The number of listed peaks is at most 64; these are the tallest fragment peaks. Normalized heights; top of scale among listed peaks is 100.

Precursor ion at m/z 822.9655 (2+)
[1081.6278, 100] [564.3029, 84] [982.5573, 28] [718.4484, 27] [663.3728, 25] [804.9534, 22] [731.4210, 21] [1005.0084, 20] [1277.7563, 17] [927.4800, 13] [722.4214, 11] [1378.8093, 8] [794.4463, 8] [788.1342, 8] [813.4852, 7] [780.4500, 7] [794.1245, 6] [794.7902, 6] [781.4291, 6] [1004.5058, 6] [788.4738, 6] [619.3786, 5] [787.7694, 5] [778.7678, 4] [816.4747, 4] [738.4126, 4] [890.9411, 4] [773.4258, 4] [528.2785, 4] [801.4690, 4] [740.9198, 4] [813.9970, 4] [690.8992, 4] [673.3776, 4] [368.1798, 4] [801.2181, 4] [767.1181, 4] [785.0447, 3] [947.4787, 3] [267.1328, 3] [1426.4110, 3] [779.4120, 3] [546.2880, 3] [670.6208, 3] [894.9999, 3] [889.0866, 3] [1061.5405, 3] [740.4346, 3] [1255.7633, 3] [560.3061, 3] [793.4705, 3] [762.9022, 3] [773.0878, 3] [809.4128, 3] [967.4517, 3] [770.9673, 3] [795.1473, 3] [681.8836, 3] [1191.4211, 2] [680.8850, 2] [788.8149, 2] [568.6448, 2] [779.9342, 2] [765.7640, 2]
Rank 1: KLYTLVTYVPVTTF 99%
Modified residues: none | Formula: C81H125N15O21 | Theoretical neutral mass: 1643.9174 Da | Precursor error: -0.6 ppm | Explained intensity: 60% | Bonds covered: 7 of 13 | Taxon: Homo sapiens | Precursor neutral mass: 1643.916 Da | Order taken from the database: K1-L5, T7-Y8, P10-V11
Assigned peaks: y2 = 267.1328; y3 = 368.1798; y5-H2O = 546.2880; y5 = 564.3029; b5 = 619.3786; y6 = 663.3728; b12-H2O^2+ = 680.8850; b6 = 718.4484; b13-H2O^2+ = 731.4210; b13^2+ = 740.4346; y8 = 927.4800; b8 = 982.5573; b9 = 1081.6278; b11 = 1277.7563; b12 = 1378.8093

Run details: The sample comes from Homo sapiens. Experimental condition: material: peripheral blood mononuclear cells; clinical group: acute myeloid leukemia; extract: HLA-bound peptides (immunoprecipitation). Prep note: protease digestion skipped. Dissociation method: CID.